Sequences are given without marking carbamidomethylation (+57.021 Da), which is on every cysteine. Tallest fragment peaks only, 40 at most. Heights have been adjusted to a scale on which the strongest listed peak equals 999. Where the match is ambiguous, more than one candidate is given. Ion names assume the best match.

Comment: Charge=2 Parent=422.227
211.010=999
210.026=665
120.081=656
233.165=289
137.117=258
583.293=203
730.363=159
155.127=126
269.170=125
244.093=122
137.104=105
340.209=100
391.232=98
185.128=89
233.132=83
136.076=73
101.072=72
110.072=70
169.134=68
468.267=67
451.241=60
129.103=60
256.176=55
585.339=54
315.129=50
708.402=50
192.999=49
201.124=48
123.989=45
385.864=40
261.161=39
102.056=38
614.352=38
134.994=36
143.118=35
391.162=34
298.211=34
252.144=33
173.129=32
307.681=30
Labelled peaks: imm Q at 101.072 | imm F at 120.081 | y(1)-H2O at 137.117 | y(1) at 155.127 | a(2) at 233.165 | y(2)-NH3 at 252.144 | b(2) at 261.161 | y(2) at 269.170 | int(DQA) at 315.129 | y(3) at 340.209 | int(FDQ) at 391.162 | y(4)-NH3 at 451.241 | y(4) at 468.267 | y(5) at 583.293 | y(6) at 730.363
Potential peptides: {"LFDQANK(+8.01)": "99%"}
Elemental formula: C31[13C]6H58N8[15N]2O12 | Monoisotopic mass: 842.4378 Da | Share of listed intensity explained: 43% | Backbone bonds with an ion: 6 of 6 | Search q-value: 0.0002 | Protein: Tight junction protein 2 (TJP2, Q9UDY2) | Residues: 839-845 | Precursor neutral mass: 842.439 Da

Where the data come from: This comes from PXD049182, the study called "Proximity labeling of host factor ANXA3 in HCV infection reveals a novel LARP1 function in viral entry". Conditions of this sample: organism: Homo sapiens; hepatitis C virus; strain: Huh7.5; material: cell lysate streptavidin pull-down; extract: biotinylated proteins, streptavidin enrichment, in-gel trypsin digest. The protein sample was treated with trypsin for digestion. Instrument: Q Exactive, HCD.